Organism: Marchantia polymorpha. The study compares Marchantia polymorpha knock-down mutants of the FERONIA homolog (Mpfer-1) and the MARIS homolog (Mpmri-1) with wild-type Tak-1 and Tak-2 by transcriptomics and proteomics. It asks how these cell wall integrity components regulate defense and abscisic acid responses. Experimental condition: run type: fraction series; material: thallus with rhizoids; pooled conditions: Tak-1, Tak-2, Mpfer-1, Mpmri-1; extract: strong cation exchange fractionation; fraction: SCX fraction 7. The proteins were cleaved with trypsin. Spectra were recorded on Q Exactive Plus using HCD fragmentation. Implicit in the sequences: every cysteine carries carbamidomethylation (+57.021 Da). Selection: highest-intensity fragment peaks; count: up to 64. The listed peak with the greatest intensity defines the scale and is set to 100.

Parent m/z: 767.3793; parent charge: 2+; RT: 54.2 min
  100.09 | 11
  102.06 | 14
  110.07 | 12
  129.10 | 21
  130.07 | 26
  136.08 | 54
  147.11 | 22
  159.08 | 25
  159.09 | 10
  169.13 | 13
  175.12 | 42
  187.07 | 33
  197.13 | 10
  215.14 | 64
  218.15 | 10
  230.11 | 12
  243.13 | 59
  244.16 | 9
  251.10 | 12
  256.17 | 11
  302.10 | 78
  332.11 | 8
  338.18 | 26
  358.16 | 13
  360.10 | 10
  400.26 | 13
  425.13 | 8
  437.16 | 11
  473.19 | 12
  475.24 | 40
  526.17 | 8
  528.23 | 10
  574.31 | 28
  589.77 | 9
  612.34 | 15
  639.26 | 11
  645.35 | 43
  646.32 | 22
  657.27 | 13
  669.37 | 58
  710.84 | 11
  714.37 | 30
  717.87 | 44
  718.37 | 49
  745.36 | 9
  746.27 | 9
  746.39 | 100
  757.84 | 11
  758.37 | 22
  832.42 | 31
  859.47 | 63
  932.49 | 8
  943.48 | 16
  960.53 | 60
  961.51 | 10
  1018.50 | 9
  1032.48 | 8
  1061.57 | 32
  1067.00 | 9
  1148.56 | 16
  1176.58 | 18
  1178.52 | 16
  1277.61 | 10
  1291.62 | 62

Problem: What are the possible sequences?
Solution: LEDDTTLTAVHYR
How sure: secure
Other contenders: none

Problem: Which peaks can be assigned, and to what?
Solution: 746.39 [y6], 215.14 [a2], 859.47 [y7], 1291.62 [y11], 960.53 [y8], 243.13 [b2], 136.08 [Y immonium], 645.35 [y5], 175.12 [y1], 475.24 [y3], 1061.57 [y9], 574.31 [y4], 338.18 [y2], 646.32 [y11²⁺], 758.37 [parent-H2O²⁺], 102.06 [E immonium], 358.16 [b3], 657.27 [b6-H2O], 473.19 [b4], 110.07 [H immonium], 710.84 [y12²⁺], 360.10 [int. EDD], 332.11 [int. DDT]

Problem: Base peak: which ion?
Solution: Identity of m/z 746.39: y6 - the last 6 residues (TAVHYR), charge 1+.

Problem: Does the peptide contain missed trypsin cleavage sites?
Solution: It has none.

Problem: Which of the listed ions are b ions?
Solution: b2, b3 and b4.

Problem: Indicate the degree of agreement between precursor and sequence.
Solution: We calculate m/z 767.3808, so the error is -2.0 ppm.